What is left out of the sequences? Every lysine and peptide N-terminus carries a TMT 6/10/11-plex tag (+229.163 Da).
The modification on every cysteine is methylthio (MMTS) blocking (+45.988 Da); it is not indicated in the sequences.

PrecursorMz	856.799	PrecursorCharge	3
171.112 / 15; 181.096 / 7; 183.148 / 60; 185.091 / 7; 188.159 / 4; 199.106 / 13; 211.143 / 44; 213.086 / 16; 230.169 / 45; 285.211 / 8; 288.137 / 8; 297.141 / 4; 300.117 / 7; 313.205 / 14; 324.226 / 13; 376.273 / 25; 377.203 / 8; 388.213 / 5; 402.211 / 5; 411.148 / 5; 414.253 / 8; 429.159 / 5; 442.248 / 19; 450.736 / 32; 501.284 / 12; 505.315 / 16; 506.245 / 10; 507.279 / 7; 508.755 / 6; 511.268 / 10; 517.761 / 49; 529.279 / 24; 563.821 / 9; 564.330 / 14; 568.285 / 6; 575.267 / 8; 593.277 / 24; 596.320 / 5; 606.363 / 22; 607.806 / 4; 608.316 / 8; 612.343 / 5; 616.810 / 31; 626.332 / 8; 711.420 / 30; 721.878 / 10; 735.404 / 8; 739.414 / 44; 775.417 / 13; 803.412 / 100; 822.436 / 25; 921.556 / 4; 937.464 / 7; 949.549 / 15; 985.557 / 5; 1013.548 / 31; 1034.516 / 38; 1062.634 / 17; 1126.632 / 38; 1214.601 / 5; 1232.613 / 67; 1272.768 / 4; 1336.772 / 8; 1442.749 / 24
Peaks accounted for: 171.112 int(PT-CO); 181.096 int(PT-H2O); 183.148 int(PI-CO); 185.091 int(SP); 199.106 int(PT); 211.143 int(PI); 213.086 int(PD); 230.169 intact tag; 300.117 int(PDS); 324.226 int(IPI); 376.273 y1+; 377.203 b1+; 429.159 int(PDSE); 442.248 b2-CH4SO+; 505.315 y2+; 506.245 b2+; 508.755 y7-H2O++; 517.761 y7++; 529.279 b3-CH4SO+; 568.285 y8++; 575.267 b3-H2O+; 593.277 b3+; 606.363 y3+; 607.806 y9-H2O++; 616.810 y9++; 626.332 b4-CH4SO+; 721.878 y11++; 735.404 y4+; 739.414 b5-CH4SO+; 775.417 a5+; 803.412 b5+; 822.436 y5+; 937.464 y6+; 949.549 b7-CH4SO+; 985.557 a7+; 1013.548 b7+; 1034.516 y7+; 1062.634 b8-CH4SO+; 1126.632 b8+; 1214.601 y9-H2O+; 1232.613 y9+; 1272.768 b10-CH4SO+; 1336.772 b10+; 1442.749 y11+
Potential peptides:
* M(+15.99)ESPIPILPLPTPDSETEK (confidence 0.99)
Mods: oxidation on M1
Calculated mass: 2567.3810 Da
Bond coverage: 15 of 18

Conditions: Organisms in this study: Mus musculus and Rattus norvegicus. The proteins were cleaved with trypsin. The instrument used was Q Exactive HF.